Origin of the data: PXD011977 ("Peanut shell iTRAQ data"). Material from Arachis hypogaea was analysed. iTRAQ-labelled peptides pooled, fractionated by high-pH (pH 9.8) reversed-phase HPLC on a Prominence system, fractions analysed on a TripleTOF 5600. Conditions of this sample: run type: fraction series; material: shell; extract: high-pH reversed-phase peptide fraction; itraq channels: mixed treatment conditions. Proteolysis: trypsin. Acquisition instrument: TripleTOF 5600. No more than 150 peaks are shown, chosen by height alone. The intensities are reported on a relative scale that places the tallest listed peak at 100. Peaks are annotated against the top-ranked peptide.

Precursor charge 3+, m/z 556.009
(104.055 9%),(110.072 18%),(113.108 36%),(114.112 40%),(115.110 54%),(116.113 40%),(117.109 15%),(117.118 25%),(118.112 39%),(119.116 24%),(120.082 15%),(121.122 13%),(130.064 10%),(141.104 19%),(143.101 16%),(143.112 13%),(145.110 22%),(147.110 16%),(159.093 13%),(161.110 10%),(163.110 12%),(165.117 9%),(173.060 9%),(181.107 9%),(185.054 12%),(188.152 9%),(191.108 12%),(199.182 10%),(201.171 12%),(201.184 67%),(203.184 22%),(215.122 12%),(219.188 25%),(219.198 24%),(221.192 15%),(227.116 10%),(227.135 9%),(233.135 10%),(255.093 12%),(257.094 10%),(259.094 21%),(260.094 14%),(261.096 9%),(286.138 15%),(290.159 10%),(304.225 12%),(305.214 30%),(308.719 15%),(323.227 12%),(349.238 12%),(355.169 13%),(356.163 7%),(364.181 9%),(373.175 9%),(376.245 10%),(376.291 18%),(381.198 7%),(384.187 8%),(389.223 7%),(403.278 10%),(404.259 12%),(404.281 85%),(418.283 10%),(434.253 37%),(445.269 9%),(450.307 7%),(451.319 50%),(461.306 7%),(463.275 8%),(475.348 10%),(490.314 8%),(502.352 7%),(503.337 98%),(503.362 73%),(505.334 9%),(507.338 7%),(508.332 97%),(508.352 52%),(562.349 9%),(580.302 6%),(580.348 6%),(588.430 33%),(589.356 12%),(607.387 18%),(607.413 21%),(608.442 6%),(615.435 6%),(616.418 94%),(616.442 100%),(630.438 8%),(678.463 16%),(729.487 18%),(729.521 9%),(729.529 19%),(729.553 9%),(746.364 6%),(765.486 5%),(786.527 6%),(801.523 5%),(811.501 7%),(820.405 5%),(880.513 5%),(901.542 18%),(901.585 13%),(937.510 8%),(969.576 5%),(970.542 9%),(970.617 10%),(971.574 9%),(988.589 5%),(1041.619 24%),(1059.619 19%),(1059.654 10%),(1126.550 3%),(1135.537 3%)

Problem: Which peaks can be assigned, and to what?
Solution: 113.108 = reporter, 114.112 = reporter, 115.110 = reporter, 116.113 = reporter, 117.109 = reporter, 117.118 = reporter, 118.112 = reporter, 119.116 = reporter, 121.122 = reporter, 286.138 = int. IGD, 305.214 = cleaved tag, 373.175 = int. IGDS, 376.291 = a_1, 404.281 = b_1, 451.319 = y_1, 475.348 = a_2, 508.332 = y_2, 588.430 = a_3, 607.413 = y_3, 616.442 = b_3, 729.521 = b_4, 765.486 = y_5, 786.527 = b_5, 880.513 = y_6, 937.510 = y_7, 988.589 = b_7, 1041.619 = b_8-H2O, 1059.619 = b_8

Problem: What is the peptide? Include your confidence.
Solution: [iTRAQ8plex]-VVLIGDSAVGK[iTRAQ8plex]
Reliability: 99%

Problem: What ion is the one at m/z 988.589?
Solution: That peak, m/z 988.589, is b_7: the first 7 residues (VVLIGDS), charge 1+.